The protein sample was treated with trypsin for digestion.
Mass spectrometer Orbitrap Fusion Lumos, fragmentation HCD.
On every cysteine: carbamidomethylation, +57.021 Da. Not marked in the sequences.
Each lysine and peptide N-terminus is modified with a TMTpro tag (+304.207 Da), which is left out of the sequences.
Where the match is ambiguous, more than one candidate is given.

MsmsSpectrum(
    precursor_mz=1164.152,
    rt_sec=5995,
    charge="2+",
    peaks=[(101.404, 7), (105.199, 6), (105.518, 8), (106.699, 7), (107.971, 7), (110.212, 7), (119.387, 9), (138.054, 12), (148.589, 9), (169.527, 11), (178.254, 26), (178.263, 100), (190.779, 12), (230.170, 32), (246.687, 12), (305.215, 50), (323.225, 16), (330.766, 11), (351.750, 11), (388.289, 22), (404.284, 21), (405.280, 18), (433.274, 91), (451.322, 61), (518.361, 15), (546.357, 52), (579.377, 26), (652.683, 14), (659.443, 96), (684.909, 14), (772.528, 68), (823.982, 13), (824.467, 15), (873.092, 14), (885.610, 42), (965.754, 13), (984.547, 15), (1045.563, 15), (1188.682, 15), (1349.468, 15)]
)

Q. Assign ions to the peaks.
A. 451.322 is y1 +K; 579.377 is y2 +Q; 824.467 is y4 +NM; 433.274 is b1 +Q; 546.357 is b2 +L; 659.443 is b3 +L; 772.528 is b4 +L; 885.610 is b5 +L; 405.280 is a1; 518.361 is a2; 305.215 is intact tag

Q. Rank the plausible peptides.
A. QLLLLLCSEENMQK
P(correct): 0.99

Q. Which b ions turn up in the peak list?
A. b1, b2, b3, b4 and b5.

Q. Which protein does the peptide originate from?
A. Leucine-rich PPR motif-containing protein, mitochondrial (Lrpprc, Q6PB66), residues 683 to 696.